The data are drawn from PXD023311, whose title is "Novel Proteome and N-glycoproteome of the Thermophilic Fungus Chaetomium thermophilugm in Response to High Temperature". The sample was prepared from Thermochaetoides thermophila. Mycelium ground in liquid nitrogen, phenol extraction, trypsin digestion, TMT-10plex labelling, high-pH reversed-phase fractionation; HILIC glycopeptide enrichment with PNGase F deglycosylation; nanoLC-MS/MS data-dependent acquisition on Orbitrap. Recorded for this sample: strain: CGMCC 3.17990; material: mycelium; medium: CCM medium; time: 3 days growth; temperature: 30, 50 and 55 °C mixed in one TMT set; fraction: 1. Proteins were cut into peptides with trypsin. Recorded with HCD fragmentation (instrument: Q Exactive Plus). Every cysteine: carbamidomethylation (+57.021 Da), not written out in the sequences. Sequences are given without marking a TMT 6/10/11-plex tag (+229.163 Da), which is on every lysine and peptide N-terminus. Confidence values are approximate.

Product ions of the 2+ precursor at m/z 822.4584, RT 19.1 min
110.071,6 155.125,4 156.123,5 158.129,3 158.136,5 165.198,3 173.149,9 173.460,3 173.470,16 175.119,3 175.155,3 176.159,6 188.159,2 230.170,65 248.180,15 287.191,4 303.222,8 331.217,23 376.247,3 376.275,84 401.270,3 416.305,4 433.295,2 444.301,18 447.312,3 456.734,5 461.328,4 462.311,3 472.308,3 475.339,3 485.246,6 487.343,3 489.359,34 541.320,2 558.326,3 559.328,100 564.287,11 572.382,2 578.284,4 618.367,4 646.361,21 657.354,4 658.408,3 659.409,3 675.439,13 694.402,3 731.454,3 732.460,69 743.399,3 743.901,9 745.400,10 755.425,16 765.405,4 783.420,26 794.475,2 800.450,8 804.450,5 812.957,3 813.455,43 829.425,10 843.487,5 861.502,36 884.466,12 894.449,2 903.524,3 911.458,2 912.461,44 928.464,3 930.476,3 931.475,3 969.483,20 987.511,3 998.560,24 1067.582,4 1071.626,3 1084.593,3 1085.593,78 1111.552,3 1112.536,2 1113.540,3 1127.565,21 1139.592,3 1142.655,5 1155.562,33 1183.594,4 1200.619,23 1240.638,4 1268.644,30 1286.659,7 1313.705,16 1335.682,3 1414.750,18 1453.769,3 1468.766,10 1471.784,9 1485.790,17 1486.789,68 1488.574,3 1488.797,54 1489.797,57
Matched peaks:
b3 559.33
y1 376.28
y7 1085.59
y4 732.46
whole tag 230.17
b6 912.46
parent-H2O(2+) 813.46
y5 861.50
y2 489.36
b8 1155.56
b9 1268.64
b5 783.42
y6 998.56
y8 1200.62
b1 331.22
b4 646.36
a8 1127.57
b7 969.48
b2 444.30
a5 755.43
y9 1313.71
y3 675.44
a6 884.47
a1 303.22
b7(2+) 485.25
imm H 110.07
y5-H2O 843.49
b6(2+) 456.73
a4 618.37
y9(2+) 657.35
b5-H2O 765.41
a2 416.31
y8-NH3 1183.59
b8(2+) 578.28
y7-H2O 1067.58
y3-NH3 658.41
b3-H2O 541.32
b6-H2O 894.45
Best hit: TLDSHEGWIK (confidence 99%)
Mods: only the fixed ones; Error: -3.8 ppm; Matched intensity: 66%; Bonds covered: 9 of 9; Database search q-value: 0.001; Protein's organism: Chaetomium thermophilum; Measured neutral mass: 1642.902 Da; Peptide ends: one end was not made by the enzyme; Order not shown by the fragments: none